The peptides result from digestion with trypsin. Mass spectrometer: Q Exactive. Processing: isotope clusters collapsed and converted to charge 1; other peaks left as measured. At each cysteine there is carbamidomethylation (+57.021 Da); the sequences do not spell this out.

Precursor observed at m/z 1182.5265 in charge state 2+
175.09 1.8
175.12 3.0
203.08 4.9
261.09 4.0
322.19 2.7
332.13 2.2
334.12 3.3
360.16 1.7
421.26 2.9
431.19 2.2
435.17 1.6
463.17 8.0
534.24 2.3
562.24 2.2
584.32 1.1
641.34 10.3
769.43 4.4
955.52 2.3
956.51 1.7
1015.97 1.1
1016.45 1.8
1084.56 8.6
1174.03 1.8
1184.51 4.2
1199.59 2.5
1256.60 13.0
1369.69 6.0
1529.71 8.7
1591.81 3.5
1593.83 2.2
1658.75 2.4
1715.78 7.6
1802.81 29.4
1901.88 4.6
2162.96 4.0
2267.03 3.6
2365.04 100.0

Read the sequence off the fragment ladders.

For precursor m/z 1182.5265 and charge 2+: neutral mass 2363.038 Da.

y ions read from the C-terminal end; the starting point is water plus a proton (19.018):
y1 175.12: +156.10 = R
y2 322.19: +147.07 = F
y3 421.26: +99.07 = V
y4 584.32: +163.06 = Y
y5 641.34: +57.02 = G
y6 769.43: +128.09 = K
y7 955.52: +186.09 = W
y8 1084.56: +129.04 = E
y9 1199.59: +115.03 = D
y10 1256.60: +57.01 = G
y11 1369.69: +113.09 = L/I
y12 1529.71: +160.02 = C(+57.02)
y13 1658.75: +129.04 = E
y14 1715.78: +57.03 = G
y15 1802.81: +87.03 = S
y16 1901.88: +99.07 = V
Whole peptide (MH+) minus the last y ion: 462.17 = a gap, left open

b ladder (N-terminus first), start = proton (1.007):
b2 203.08: +202.07 = maybe A + M, or D + S; order not shown
b3 334.12: +131.04 = M
b4 463.17: +129.05 = E
b5 562.24: +99.07 = V

Sequence with mass gaps: [202.07 Da]MEVSGECLGDEWKGYVFR. Read L as L or I.

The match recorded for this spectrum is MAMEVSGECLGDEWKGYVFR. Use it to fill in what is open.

202.07: MA, 202.078 by calculation
Peptide mass: 2363.038 Da (calculated).

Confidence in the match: 99%
Annotation:
| m/z | ion |
|---|---|
| 175.12 | y1+ +R |
| 322.19 | y2+ +F |
| 421.26 | y3+ +V |
| 584.32 | y4+ +Y |
| 641.34 | y5+ +G |
| 769.43 | y6+ +K |
| 955.52 | y7+ +W |
| 1084.56 | y8+ +E |
| 1199.59 | y9+ +D |
| 1256.60 | y10+ +G |
| 1369.69 | y11+ +L |
| 1529.71 | y12+ +C |
| 1658.75 | y13+ +E |
| 1715.78 | y14+ +G |
| 1802.81 | y15+ +S |
| 1901.88 | y16+ +V |
| 1015.97 | y17++ +E |
| 203.08 | b2+ +MA |
| 334.12 | b3+ +M |
| 463.17 | b4+ +E |
| 562.24 | b5+ +V |
| 175.09 | a2+ |
| 435.17 | a4+ |
| 534.24 | a5+ |
| 1174.03 | precursor-NH3++ |
| 261.09 | internal-ME |
| 332.13 | internal-AME |
| 360.16 | internal-MEV |
| 431.19 | internal-AMEV |